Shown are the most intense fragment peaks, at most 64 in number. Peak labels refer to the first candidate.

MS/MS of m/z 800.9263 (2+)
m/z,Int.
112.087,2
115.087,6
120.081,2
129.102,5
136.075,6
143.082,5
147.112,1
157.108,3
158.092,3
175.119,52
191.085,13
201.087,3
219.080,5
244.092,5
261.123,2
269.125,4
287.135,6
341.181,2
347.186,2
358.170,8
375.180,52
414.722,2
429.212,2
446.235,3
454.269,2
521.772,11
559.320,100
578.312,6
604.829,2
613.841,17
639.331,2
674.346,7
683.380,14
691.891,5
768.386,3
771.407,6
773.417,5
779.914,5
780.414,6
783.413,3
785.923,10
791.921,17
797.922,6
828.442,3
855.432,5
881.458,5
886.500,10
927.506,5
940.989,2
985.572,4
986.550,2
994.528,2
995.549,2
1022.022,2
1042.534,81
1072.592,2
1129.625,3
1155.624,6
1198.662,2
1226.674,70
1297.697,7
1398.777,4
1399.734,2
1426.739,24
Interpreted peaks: y1 +R 175.12, y4 +AAE 446.24, y5 +L 559.32, y6 +D 674.35, y7 +V 773.42, y8 +I 886.50, y9 +V 985.57, y10 +S 1072.59, y11 +G 1129.63, y13^2+ +RP 691.89, b2 +SM 219.08, b3 +R 375.18, b8 828.44, b8^2+ 414.72, b9 +V 927.51, b10 +D 1042.53, b10^2+ 521.77, b11 +L 1155.62, b11^2+ 578.31, b12 +A 1226.67, b12^2+ 613.84, b13 +A 1297.70, b14 +E 1426.74, y1-H2O 157.11, y1-NH3 158.09, y2-NH3 287.14, y3-NH3 358.17, y4-NH3 429.21, y13-NH3^2+ 683.38, b12-H2O^2+ 604.83, a2 191.09, a3 347.19, a12 1198.66, precursor-H2O^2+ 791.92, internal AA-CO 115.09, internal AA 143.08, internal AE 201.09, internal PGSV 341.18, internal PGSVI 454.27, Imm-R-NH3 112.09
Possible peptides:
* SMRPGSVIVDLAAER | 85%
* AM(+15.99)RPGSVIVDLAAER | 10%
More than one peptide fits the precursor and some of the fragments.
Modifications: none
Molecular formula: C67H117N21O22S
Precursor mass error: -1.4 ppm
Cleavages seen: 13 of 14
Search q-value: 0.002
Precursor neutral mass: 1599.838 Da

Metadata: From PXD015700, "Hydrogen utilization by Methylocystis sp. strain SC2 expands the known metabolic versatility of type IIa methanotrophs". Organism(s): Methylocystis hydrogenophila. Recorded for this sample: strain: SC2; material: cells. The proteins had been digested by trypsin. What were the spectra measured on? Q Exactive.